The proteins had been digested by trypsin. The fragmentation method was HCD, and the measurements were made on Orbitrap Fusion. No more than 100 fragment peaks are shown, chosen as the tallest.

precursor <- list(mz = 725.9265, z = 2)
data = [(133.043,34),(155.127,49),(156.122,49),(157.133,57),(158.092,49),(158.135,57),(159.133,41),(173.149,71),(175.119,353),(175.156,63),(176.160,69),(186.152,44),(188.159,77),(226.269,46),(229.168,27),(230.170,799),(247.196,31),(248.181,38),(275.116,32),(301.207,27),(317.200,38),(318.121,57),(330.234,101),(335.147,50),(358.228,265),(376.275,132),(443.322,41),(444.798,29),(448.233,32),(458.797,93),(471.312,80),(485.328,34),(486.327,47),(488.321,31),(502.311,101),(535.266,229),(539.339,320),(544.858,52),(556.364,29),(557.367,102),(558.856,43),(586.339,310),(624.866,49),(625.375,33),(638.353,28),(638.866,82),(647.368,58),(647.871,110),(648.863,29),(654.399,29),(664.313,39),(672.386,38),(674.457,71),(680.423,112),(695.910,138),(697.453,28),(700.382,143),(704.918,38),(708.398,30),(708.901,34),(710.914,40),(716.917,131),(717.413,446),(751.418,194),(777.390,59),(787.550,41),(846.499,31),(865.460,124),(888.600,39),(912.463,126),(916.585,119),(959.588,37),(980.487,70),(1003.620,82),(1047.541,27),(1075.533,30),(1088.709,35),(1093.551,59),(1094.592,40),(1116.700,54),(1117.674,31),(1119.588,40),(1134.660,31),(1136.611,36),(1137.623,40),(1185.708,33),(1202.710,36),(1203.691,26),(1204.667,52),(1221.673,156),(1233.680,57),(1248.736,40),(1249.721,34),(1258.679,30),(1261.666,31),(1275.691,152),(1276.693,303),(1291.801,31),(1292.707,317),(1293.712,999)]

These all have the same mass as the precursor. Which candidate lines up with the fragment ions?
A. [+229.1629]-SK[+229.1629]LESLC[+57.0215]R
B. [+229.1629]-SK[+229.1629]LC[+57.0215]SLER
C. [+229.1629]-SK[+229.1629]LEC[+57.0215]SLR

A
b and y ions that find a matching peak: 17 for A, 8 for B and 11 for C.

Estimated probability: 99%
Peak assignments: whole tag 230.170, prec-NH3 2+ 717.413, y1 175.119, y4 535.266, prec-H2O 2+ 716.917, b4 916.585, b5 2+ 502.311, b4 2+ 458.797, b5 1003.620, b7 2+ 638.866, b2 674.457, y6 777.390, y2-NH3 318.121, b6 1116.700, y2 335.147, y1-NH3 158.092, b6 2+ 558.856, b3 787.550, y5 664.313, b1 317.200, a6 1088.709, Imm-C(cam) 133.043, y3 448.233, y7 1134.660